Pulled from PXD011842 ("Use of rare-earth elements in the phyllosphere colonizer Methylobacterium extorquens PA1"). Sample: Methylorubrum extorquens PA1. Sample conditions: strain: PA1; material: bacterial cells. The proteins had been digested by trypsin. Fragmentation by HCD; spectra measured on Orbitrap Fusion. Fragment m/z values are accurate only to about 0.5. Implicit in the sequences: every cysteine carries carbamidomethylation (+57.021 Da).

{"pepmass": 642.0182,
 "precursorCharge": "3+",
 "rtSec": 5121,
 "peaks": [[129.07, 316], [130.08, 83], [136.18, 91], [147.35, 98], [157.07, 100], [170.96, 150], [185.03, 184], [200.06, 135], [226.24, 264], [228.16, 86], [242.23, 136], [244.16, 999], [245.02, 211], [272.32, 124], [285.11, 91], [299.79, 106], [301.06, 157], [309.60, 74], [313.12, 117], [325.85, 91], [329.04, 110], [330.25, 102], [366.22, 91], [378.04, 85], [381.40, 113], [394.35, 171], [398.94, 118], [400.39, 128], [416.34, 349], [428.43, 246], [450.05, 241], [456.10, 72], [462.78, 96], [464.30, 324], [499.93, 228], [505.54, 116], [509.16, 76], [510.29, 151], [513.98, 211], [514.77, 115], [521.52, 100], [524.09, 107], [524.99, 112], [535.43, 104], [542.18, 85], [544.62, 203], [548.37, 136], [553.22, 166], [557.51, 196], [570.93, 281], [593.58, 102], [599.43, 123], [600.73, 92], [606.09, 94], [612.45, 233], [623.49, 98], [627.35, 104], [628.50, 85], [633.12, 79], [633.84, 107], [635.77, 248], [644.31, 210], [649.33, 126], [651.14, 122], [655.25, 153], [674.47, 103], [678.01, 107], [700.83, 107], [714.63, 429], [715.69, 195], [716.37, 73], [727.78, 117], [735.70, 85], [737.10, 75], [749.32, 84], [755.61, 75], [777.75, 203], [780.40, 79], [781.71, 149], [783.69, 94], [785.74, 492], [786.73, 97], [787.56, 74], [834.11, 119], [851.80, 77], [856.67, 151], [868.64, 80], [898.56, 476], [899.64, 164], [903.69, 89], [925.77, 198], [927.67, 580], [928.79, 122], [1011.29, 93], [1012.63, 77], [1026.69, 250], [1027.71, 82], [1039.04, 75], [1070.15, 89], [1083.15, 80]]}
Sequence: KLGEEAVEAVIAAVQGDPK (prob. 99%)
Mods: none
Molecular formula: C84H142N22O29
Calculated monoisotopic mass: 1923.0313 Da
Precursor mass error: +0.8 ppm
Matched intensity: 41%
Bonds covered: 15 of 18
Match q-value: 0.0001
Protein's organism: Methylorubrum extorquens
Precursor neutral mass: 1923.033 Da
Order not fixed by the main ion series: K1-L2, G3-E4, A13-V14
Peak assignments:
  147.35 y1
  242.23 b2
  244.16 y2
  416.34 y4
  428.43 b4
  450.05 y9^2
  464.30 b9^2
  513.98 b10^2
  544.62 y5
  557.51 b5
  599.43 y12^2
  606.09 b12^2
  649.33 y13^2
  714.63 y7
  715.69 y7 13C
  749.32 y15^2
  783.69 b16^2
  785.74 y8
  786.73 y8 13C
  856.67 b8
  898.56 y9 or y18^2
  927.67 b9
  928.79 b9 13C
  1026.69 b10
  1027.71 b10 13C